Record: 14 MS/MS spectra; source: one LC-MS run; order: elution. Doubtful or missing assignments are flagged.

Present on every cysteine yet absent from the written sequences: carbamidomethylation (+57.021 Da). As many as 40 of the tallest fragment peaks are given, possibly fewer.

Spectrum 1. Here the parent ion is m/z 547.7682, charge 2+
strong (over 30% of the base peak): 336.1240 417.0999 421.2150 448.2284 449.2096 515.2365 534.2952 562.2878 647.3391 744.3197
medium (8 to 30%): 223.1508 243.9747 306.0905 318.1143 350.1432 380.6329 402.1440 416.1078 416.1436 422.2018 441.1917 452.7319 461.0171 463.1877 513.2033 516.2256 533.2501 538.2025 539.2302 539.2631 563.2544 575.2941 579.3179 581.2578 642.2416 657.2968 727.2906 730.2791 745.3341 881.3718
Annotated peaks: 533.2501 = y4 | 336.1240 = b3 | 449.2096 = b4 | 562.2878 = b5 | 515.2365 = y4-H2O | 516.2256 = y4-NH3 | 318.1143 = b3-H2O | 539.2631 = precursor-NH3 2+
Putative peptide: (-17.03)-QSHLIQEEK (0.75)

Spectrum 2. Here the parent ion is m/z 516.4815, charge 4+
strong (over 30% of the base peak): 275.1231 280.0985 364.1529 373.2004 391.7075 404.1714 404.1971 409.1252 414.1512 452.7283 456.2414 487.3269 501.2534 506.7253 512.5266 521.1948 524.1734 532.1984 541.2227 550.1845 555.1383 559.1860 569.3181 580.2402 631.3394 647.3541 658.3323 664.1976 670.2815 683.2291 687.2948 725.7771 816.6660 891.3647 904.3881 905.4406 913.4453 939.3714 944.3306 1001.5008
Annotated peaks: 487.3269 = y4 | 647.3541 = y5 | 404.1971 = y6 2+ | 452.7283 = y7 2+ | 1001.5008 = y8 | 501.2534 = y8 2+ | 580.2402 = b9 2+
Putative peptide: HNHCCQPKPPCCIKAR (0.90)

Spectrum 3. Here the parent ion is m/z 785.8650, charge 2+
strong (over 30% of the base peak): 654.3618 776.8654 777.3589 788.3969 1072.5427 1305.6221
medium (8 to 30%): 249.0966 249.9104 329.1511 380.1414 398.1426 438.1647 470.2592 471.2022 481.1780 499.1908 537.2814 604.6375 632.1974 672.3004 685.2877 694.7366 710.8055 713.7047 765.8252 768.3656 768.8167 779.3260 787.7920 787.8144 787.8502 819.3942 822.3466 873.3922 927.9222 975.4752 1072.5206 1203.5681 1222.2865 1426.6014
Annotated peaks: 654.3618 = y5 | 1072.5427 = y9 | 499.1908 = b4 | 249.0966 = b2-H2O | 481.1780 = b4-H2O | 471.2022 = a4 | 776.8654 = precursor-H2O 2+ | 777.3589 = precursor-NH3 2+
Putative peptide: EHTMPSAYTQHLR (0.60)

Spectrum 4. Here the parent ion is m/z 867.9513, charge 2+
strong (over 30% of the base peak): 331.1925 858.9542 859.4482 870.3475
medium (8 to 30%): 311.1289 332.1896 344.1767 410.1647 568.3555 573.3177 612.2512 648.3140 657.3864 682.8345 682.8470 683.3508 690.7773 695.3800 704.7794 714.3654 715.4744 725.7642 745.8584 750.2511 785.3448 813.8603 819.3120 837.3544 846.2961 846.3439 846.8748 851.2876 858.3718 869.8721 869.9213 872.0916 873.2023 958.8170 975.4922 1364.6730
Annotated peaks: 331.1925 = y3 | 657.3864 = y6 | 1364.6730 = y12 | 682.8470 = y12 2+ | 858.9542 = precursor-H2O 2+ | 859.4482 = precursor-NH3 2+ | 683.3508 = y12 2+ M+1
Putative peptide: EIKPVVHCDINVPSK (0.60)

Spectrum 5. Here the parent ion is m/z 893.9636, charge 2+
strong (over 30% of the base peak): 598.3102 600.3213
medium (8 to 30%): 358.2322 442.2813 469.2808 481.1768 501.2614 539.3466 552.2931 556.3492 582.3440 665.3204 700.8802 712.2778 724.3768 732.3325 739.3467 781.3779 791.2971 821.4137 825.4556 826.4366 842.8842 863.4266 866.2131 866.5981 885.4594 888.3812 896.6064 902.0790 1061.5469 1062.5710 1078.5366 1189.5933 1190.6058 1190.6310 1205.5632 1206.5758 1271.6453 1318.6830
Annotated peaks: 501.2614 = y4 | 598.3102 = y5 | 863.4266 = y7 | 1318.6830 = y11 | 469.2808 = b4 | 825.4556 = b7 | 885.4594 = precursor-NH3 2+
Putative peptide: LLNQLQDVHQPPQEK (0.90)

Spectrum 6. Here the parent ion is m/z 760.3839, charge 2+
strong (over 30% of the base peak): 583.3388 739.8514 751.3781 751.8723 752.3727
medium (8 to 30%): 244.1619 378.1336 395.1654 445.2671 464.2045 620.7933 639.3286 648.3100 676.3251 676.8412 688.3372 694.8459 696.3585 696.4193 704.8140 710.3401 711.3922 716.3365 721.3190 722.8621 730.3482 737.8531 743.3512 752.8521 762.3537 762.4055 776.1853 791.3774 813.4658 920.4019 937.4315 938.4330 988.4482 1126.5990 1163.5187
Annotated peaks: 244.1619 = y2 | 583.3388 = y5 | 696.4193 = y6 | 696.3585 = y12 2+ | 395.1654 = b3 | 937.4315 = b8 | 1163.5187 = b10 | 378.1336 = b3-NH3 | 920.4019 = b8-NH3 | 751.3781 = precursor-H2O 2+ | 751.8723 = precursor-NH3 2+ | 752.3727 = precursor-NH3 2+ M+1
Putative peptide: QHESNLDLPEIPK (0.99)

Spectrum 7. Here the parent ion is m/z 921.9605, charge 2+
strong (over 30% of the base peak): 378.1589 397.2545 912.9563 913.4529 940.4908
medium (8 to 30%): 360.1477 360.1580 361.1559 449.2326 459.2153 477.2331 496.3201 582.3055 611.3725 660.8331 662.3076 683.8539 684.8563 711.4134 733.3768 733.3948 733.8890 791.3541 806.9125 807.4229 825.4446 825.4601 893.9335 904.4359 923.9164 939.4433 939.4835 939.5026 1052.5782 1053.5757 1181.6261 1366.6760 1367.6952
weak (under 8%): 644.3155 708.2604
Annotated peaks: 397.2545 = y3 | 496.3201 = y4 | 711.4134 = y6 | 825.4601 = y7 | 939.5026 = y8 | 1052.5782 = y9 | 1181.6261 = y10 | 683.8539 = y12 2+ | 733.3948 = y13 2+ | 806.9125 = y14 2+ | 378.1589 = b3 | 477.2331 = b4 | 662.3076 = b6 | 791.3541 = b7 | 904.4359 = b8 | 582.3055 = y10-H2O 2+ | 360.1580 = b3-H2O | 459.2153 = b4-H2O | 912.9563 = precursor-H2O 2+ | 913.4529 = precursor-NH3 2+
Putative peptide: ETFVGQELNNTNVHLK (0.99)

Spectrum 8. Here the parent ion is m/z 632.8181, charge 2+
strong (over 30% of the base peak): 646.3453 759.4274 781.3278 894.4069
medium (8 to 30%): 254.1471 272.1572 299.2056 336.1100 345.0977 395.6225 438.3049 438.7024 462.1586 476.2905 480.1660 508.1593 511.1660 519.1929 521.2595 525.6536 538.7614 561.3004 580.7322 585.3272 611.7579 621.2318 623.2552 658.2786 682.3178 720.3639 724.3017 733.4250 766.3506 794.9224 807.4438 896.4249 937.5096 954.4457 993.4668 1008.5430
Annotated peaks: 623.2552 = y5 | 724.3017 = y6 | 781.3278 = y7 | 894.4069 = y8 | 993.4668 = y9 | 272.1572 = b3 | 438.7024 = y8-H2O 2+ | 538.7614 = y10-H2O 2+ | 254.1471 = b3-H2O
Putative peptide: VATVLGTMEMGR (0.90)

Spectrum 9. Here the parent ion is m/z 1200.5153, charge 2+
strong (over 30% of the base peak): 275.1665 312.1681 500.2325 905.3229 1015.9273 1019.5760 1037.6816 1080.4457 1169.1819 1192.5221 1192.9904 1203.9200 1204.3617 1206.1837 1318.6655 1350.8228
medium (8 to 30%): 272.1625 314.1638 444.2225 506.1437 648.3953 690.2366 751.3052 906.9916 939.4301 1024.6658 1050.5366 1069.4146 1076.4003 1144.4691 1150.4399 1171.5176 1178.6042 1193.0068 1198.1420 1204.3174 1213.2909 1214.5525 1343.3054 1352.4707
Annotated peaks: 275.1665 = y3 | 648.3953 = y6 | 1050.5366 = y9 | 1178.6042 = y10 | 314.1638 = b3 | 500.2325 = b5 | 1318.6655 = y12-H2O
Putative peptide: LEAGEECDCGTQQNCFLLGAK (0.90)

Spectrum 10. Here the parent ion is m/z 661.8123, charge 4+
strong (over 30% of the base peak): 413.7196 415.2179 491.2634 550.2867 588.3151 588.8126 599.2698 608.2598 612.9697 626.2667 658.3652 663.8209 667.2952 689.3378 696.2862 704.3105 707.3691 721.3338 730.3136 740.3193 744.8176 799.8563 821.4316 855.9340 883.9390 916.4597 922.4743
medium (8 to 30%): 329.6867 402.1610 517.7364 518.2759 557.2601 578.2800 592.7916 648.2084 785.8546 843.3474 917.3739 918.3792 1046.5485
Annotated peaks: 658.3652 = y6 | 329.6867 = y6 2+ | 821.4316 = y7 | 1046.5485 = y9 | 883.9390 = y15 2+ | 799.8563 = b14 2+ | 626.2667 = b6-H2O | 917.3739 = b9-H2O | 918.3792 = b9-NH3 | 415.2179 = internal SLDV
Putative peptide: AQGHSYFSGFEHHIPQYSLDVPK (0.60)

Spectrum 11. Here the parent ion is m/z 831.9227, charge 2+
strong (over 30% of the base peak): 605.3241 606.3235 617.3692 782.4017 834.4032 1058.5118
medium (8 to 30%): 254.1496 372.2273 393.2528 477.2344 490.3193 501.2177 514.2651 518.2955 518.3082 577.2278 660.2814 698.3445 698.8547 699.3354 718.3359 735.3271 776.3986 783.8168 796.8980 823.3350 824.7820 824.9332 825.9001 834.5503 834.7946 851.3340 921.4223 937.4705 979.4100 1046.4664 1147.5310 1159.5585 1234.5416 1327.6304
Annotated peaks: 393.2528 = y3 | 605.3241 = y5 | 1046.4664 = y8 | 698.3445 = y11 2+ | 518.3082 = b5 | 617.3692 = b6 | 1058.5118 = b9
Putative peptide: APVHIVYYDPDVFK (0.90)

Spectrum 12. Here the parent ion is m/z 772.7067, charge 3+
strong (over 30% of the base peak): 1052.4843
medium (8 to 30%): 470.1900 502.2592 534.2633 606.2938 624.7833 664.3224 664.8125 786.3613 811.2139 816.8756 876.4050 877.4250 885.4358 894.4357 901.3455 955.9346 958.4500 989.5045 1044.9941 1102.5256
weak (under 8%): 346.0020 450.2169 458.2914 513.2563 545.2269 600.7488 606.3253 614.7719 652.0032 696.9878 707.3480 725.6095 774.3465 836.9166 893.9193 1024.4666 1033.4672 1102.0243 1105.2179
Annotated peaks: 534.2633 = y4 | 989.5045 = y8 | 836.9166 = y15 2+ | 958.4500 = y17 2+ | 1052.4843 = y19 2+ | 1102.0243 = y20 2+ | 664.3224 = b13 2+ | 885.4358 = y16-NH3 2+ | 1024.4666 = b10-H2O | 1102.5256 = y20 2+ M+1
Putative peptide: LVGMENSSSHATLIENVLMDR (0.90)

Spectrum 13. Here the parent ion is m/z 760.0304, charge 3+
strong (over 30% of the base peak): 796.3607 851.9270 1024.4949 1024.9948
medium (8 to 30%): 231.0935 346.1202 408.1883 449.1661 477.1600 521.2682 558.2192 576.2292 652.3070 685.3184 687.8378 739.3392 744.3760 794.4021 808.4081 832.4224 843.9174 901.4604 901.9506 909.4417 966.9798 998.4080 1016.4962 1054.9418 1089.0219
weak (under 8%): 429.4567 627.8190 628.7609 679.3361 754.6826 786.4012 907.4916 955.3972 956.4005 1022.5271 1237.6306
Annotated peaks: 408.1883 = y3 | 521.2682 = y4 | 652.3070 = y5 | 739.3392 = y6 | 796.3607 = y7 | 909.4417 = y8 | 1022.5271 = y9 | 1237.6306 = y11 | 687.8378 = y12 2+ | 744.3760 = y13 2+ | 808.4081 = y14 2+ | 851.9270 = y15 2+ | 901.4604 = y16 2+ | 966.9798 = y17 2+ | 1024.4949 = y18 2+ | 1089.0219 = y19 2+ | 231.0935 = b2 | 346.1202 = b3 | 477.1600 = b4 | 576.2292 = b5 | 685.3184 = b12 2+ | 679.3361 = y12-NH3 2+ | 558.2192 = b5-H2O | 449.1661 = a4 | 1024.9948 = y18 2+ M+1
Putative peptide: TEDMVSQLHTNLLGSMLTCK (0.99)

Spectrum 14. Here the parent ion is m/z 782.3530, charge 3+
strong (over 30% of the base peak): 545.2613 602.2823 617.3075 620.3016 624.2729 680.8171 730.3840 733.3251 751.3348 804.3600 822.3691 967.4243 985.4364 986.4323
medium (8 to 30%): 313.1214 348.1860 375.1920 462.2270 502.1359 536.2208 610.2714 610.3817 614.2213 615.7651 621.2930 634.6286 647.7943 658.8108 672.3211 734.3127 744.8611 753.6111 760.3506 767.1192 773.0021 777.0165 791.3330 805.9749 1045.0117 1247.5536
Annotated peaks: 375.1920 = y3 | 462.2270 = y4 | 620.3016 = y6 | 751.3348 = y7 | 822.3691 = y8 | 985.4364 = y9 | 617.3075 = b5 | 730.3840 = b6 | 1247.5536 = b10 | 545.2613 = y5-H2O | 602.2823 = y6-H2O | 733.3251 = y7-H2O | 734.3127 = y7-NH3 | 804.3600 = y8-H2O | 967.4243 = y9-H2O | 986.4323 = y9 M+1
Putative peptide: LPCVFICENNLYAMGTSAER (0.90)

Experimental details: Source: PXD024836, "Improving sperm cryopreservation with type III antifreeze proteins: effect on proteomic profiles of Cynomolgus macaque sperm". Recorded for this sample: organism: Macaca fascicularis; material: sperm. Digestion of the proteins employed trypsin. Mass spectrometer: timsTOF Pro.